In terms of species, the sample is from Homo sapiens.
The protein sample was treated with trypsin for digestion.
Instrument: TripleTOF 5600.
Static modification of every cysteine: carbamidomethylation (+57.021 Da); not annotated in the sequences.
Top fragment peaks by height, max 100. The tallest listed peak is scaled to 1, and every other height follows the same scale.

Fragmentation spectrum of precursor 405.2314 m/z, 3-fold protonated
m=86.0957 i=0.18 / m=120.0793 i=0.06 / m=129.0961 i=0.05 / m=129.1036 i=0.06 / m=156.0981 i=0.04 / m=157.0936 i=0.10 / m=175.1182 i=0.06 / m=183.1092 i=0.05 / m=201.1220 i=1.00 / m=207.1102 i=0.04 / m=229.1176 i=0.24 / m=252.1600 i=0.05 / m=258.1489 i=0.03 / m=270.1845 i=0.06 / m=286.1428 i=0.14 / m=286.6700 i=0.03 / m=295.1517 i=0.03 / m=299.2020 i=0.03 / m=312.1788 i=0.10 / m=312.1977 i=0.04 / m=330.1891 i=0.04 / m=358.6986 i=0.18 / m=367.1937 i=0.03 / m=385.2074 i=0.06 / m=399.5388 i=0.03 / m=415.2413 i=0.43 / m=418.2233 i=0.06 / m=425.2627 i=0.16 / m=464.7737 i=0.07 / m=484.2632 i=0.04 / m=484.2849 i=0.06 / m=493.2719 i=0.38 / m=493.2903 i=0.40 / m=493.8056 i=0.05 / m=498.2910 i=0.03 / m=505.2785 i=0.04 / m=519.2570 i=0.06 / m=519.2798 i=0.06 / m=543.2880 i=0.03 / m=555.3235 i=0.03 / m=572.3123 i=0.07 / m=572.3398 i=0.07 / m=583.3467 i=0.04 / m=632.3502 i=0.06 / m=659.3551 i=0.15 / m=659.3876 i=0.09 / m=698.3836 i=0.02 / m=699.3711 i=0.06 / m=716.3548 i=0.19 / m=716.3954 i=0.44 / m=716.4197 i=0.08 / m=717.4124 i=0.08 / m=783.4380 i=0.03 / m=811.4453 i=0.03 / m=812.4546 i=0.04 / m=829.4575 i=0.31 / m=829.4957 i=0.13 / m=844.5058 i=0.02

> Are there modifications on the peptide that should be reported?
Negative.

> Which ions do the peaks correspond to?
- imm. L/I, 86.10
- imm. F, 120.08
- y1, 175.12
- a2, 201.12
- b2, 229.12
- a3, 258.15
- internal LGV, 270.18
- b3, 286.14
- y4 2+, 286.67
- y2-NH3, 295.15
- y2, 312.18
- y5 2+, 330.19
- y6 2+, 358.70
- b4-H2O, 367.19
- b4, 385.21
- y7 2+, 415.24
- y3, 425.26
- y8 2+, 464.77
- y9-H2O 2+, 484.28
- y9 2+, 493.29
- b5, 498.29
- b6, 555.32
- y4, 572.34
- y5, 659.36
- y6-H2O, 698.38
- y6-NH3, 699.37
- y6, 716.40
- y7-H2O, 811.45
- y7-NH3, 812.45
- y7, 829.46

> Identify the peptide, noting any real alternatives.
DLGVLGSFIHR (confidence 99%)

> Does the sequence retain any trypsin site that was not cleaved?
None present.

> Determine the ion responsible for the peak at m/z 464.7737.
At m/z 464.7737 the ion is y8 2+, which denotes the last 8 residues (VLGSFIHR), charge 2+.

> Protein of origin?
Vacuolar protein sorting-associated protein 33A (VPS33A, Q96AX1), residues 127 to 137.